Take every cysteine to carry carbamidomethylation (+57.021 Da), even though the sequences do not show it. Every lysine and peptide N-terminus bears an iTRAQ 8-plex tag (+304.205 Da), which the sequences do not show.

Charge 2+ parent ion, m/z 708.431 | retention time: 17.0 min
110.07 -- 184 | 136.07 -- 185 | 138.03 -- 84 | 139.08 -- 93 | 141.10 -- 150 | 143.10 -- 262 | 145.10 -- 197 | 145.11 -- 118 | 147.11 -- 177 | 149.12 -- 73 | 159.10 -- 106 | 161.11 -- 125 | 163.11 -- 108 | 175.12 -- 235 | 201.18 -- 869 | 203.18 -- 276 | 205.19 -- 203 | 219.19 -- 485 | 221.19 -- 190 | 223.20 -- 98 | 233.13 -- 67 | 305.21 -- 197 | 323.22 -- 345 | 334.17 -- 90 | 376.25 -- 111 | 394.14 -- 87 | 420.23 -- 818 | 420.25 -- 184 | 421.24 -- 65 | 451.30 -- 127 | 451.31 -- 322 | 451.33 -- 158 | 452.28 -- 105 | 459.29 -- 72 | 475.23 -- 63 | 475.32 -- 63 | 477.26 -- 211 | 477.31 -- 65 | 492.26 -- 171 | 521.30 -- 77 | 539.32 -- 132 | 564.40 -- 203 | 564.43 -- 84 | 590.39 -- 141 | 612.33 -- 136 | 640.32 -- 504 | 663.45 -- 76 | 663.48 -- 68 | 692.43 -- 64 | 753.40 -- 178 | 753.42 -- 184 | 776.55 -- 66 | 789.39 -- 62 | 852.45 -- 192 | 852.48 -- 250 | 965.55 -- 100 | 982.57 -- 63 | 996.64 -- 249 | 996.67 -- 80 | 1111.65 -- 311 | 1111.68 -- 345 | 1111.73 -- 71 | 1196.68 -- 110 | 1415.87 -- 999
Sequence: N(deam)GYIVIK
Estimated confidence: firm, 99%
Next best: -
Modified residues: deamidation on N1 | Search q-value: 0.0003 | Neutral mass: 1414.847 Da | Residues whose order the peaks leave open: none
Labelled peaks: 451.31 is y1, 564.40 is y2, 663.48 is y3, 776.55 is y4, 996.64 is y6, 420.23 is b1, 477.26 is b2, 640.32 is b3, 753.40 is b4, 852.48 is b5, 965.55 is b6, 612.33 is a3, 1415.87 is precursor, 334.17 is internal GYI, 136.07 is Imm-Y, 305.21 is tag ion

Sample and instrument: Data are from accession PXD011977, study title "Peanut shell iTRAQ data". In terms of species, the sample is from Arachis hypogaea. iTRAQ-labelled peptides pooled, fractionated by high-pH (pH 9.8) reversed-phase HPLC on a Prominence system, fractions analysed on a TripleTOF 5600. Sample details: run type: fraction series; material: shell; extract: high-pH reversed-phase peptide fraction; itraq channels: mixed treatment conditions. Proteins were cut into peptides with trypsin. Recorded on TripleTOF 5600.